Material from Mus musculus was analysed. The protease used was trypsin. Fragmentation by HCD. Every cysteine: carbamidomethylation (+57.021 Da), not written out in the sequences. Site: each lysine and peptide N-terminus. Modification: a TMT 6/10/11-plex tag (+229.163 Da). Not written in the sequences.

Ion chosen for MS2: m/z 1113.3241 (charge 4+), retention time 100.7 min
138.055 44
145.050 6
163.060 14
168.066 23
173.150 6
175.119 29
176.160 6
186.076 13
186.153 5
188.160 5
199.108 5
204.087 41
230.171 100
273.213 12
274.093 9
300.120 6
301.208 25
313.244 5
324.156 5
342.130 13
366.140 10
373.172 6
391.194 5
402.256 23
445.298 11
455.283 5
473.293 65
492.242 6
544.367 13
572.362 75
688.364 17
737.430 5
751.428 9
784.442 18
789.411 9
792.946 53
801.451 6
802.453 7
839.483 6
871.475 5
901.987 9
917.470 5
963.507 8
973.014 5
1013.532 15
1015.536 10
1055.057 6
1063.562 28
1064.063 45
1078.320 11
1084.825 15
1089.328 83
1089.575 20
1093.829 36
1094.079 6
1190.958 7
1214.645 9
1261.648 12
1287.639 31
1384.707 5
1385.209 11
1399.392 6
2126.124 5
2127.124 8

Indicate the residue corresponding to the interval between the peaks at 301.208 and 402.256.
With a residue mass of 101.048, threonine (T) matches the gap of 101.048.

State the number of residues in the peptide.
It has 34 residues.

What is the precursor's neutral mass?
4449.267 Da, i.e. (m/z − 1.00728) × 4.

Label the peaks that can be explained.
175.119: y1 +R, 391.194: y3 +SE, 492.242: y4 +T, 688.364: y6 +PV, 789.411: y7 +T, 917.470: y8 +Q, 1287.639: y11 +PCL, 901.987: y14^2 +GTK, 2126.124: y17 +PPE, 1063.562: y17^2, 1384.707: y23^2, 301.208: b1 +A, 402.256: b2 +T, 473.293: b3 +A, 572.362: b4 +V, 784.442: b6 +PD, 871.475: b7 +S, 751.428: b10^2 +LCK, 1013.532: y9-NH3, 1055.057: y17-NH3^2, 455.283: b3-H2O, 792.946: b11-H3PO4^2, 963.507: b14-H3PO4^2, 273.213: a1, 445.298: a3, 544.367: a4, 199.108: int. TP, 300.120: int. PDS, 324.156: int. PPE, 342.130: int. PED, 839.483: int. PPEGTK, 230.171: whole tag, 1064.063: y17^2 iso1, 1385.209: y23^2 iso1, 2127.124: y17 iso1

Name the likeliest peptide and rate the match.
ATAVPDSLCKT(ph)PEDISTPPEGTKPCLQTPVTSER (confidence 98%)

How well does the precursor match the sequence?
The theoretical value, m/z 1113.3177, yields a relative error of +5.7 ppm.

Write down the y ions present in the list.
y1, y3, y4, y6, y7, y8, y11, y14, y17 and y23.

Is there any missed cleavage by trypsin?
Yes; the enzyme missed 1, after K10.

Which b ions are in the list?
b1, b2, b3, b4, b6, b7 and b10.